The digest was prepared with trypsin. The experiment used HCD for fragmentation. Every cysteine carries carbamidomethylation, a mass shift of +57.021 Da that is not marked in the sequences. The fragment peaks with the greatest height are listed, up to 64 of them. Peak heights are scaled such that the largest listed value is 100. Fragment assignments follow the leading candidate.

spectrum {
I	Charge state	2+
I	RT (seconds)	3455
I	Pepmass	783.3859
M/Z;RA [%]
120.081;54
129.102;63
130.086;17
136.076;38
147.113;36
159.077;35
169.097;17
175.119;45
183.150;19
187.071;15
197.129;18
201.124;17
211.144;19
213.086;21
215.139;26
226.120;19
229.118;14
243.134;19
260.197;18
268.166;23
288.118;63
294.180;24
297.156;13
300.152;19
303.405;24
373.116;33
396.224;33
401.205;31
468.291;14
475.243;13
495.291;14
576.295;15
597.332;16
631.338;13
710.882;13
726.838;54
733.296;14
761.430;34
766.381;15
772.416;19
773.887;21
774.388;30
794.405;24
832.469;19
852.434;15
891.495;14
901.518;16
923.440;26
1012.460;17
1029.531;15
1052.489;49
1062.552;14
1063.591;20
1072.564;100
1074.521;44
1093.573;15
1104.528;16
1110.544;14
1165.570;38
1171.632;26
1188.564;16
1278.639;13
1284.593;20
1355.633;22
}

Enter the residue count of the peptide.
14 residues.

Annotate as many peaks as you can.
| m/z | ion |
|---|---|
| 147.113 | y1 |
| 631.338 | y6 |
| 794.405 | y7 |
| 923.440 | y8 |
| 1052.489 | y9 |
| 1165.570 | y10 |
| 1278.639 | y11 |
| 159.077 | b2 |
| 288.118 | b3 |
| 401.205 | b4 |
| 129.102 | y1-H2O |
| 130.086 | y1-NH3 |
| 201.124 | y2-NH3 |
| 774.388 | parent-H2O(2+) |
| 136.076 | Imm-Y |

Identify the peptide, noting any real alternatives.
TGELLEEYANVEAK - very strong

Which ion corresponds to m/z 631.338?
The m/z 631.338 peak is y6, meaning the last 6 residues (ANVEAK), charge 1+.